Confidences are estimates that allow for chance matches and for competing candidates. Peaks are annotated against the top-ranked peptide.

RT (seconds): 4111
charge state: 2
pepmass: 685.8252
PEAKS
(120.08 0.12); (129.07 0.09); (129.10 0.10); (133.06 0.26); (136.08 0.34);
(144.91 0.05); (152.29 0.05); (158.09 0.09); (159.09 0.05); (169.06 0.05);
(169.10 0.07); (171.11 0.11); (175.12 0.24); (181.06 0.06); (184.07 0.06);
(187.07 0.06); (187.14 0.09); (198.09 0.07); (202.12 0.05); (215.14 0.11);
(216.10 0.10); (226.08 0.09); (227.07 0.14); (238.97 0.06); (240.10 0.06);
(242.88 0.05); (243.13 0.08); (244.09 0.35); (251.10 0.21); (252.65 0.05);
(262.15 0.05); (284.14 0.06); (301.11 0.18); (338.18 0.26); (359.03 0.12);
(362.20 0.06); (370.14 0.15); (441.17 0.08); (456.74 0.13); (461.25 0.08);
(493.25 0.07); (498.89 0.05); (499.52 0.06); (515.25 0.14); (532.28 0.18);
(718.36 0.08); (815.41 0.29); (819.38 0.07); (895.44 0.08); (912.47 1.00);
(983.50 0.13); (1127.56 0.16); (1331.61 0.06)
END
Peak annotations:
y8+: 912.47
b2+: 244.09
y7+: 815.41
y1+: 175.12
b3+: 301.11
y5+: 532.28
y11+: 1127.56
b4-H2O+: 370.14
b2-NH3+: 227.07
y5-NH3+: 515.25
y9+: 983.50
y8++: 456.74
a2+: 216.10
b2-H2O+: 226.08
y1-NH3+: 158.09
y4+: 461.25
b5-H2O+: 441.17
y6+: 718.36
y8-NH3+: 895.44
int. AP: 169.10
int. PW: 284.14
y2+: 262.15
immonium W: 159.09
Assignment: DQGSAPPWAAQSR [almost certain]
Modified residues: none | Calculated mass: 1369.6375 Da | Error: -1.2 ppm | Bond coverage: 10 of 12 | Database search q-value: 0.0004 | Protein's organism: Aspergillus fumigatus

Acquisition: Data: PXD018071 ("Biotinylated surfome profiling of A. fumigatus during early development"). This sample is of Aspergillus fumigatus CEA10 origin. For digestion, trypsin was used. Spectra from Q Exactive HF.